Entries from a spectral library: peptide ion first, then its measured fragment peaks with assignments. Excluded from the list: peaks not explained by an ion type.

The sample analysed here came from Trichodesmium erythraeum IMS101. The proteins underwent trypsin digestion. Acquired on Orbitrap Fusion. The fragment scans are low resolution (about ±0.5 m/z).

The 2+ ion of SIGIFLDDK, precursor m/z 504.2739
129.2	6	y1-H2O+
147.1	6	y1+
173.1	100	a2+
201.1	19	b2+
258.2	13	b3+
262.2	23	y2+
377.1	20	y3+
378.2	3	y3+ iso1
490.2	14	y4+
637.3	29	y5+
638.3	10	y5+ iso1
750.3	4	y6+
807.4	58	y7+
808.4	24	y7+ iso1
Certainty: 99%

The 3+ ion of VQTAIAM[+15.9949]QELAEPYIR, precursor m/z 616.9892
136.1	23	imm. Y
175.1	31	y1+
200.2	14	a2+
228.2	21	b2+
400.2	20	b4+
451.2	19	y3+
513.3	15	b5+
531.2	24	y4-NH3+
548.3	100	y4+
549.3	25	y4+ iso1
584.3	23	b6+
677.4	17	y5+
748.3	89	y6+
749.3	36	y6+ iso1
861.4	51	y7+
990.5	20	y8+
1101.5	17	b10+
1118.6	19	y9+
Certainty: 99%

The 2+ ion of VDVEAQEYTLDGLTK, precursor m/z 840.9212
147.1	16	y1+
187.1	27	a2+
215.1	66	b2+
248.2	35	y2+
286.1	19	a3+
314.1	46	b3+
344.2	40	y3-NH3+
400.3	16	y4-H2O+
415.2	58	a4+
418.3	86	y4+
443.1	23	b4+
514.2	31	b5+
533.3	69	y5+
646.3	36	y6+
747.4	87	y7+
748.4	19	y7+ iso1
791.4	19	y14++
892.4	19	y8-H2O+
910.4	100	y8+
911.5	21	y8+ iso1
1021.5	16	y9-H2O+
1039.5	74	y9+
1040.5	31	y9+ iso1
1167.5	34	y10+
1238.6	71	y11+
1239.5	28	y11+ iso1
1367.6	35	y12+
1368.7	21	y12+ iso1
Certainty: 99%

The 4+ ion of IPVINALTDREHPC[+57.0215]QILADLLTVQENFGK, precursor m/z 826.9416
183.1	12	a2+
204.2	11	y2+
211.2	14	b2+
310.2	20	b3+
351.2	16	y3+
465.3	17	y4+
576.2	14	y5-H2O+
594.3	22	y5+
703.3	13	b7-H2O+
705.3	23	y6-NH3+
720.0	13	b19+++ or b13-H2O++
722.3	26	y6+
821.4	17	y7+
872.9	19	b15++
922.4	41	y8+
929.9	19	b16++
986.5	19	b17++
1021.5	15	b18++
1035.5	14	y9+
1079.5	100	b19++
1136.0	18	b20++
1359.7	19	b12+
1360.7	16	b12+ iso1
Certainty: 99%

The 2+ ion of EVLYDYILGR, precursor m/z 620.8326
136.1	38	imm. Y
157.1	9	y1-H2O+
175.1	25	y1+
201.1	74	a2+
211.0	11	b2-H2O+
215.1	8	y2-NH3+
229.2	43	b2+
232.1	16	y2+
328.1	12	y3-NH3+
345.2	26	y3+
458.3	23	y4+
459.3	6	y4+ iso1
602.2	8	b5-H2O+
719.4	7	y6-NH3+
736.4	100	y6+
899.4	88	y7+
900.4	30	y7+ iso1
1012.5	49	y8+
1013.5	32	y8+ iso1
Certainty: 99%

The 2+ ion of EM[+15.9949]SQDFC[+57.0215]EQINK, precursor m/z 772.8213
243.2	42	y2-H2O+
259.1	80	b2-H2O+
261.2	96	y2+
277.0	51	b2+
346.1	59	b3-H2O+
374.2	100	y3+
502.4	35	y4+
589.2	63	b5-H2O+
613.3	34	y5-H2O+
631.4	46	y5+
737.3	27	b6-NH3+
791.4	66	y6+
938.5	59	y7+
1053.5	76	y8+
1054.5	55	y8+ iso1
Certainty: 99%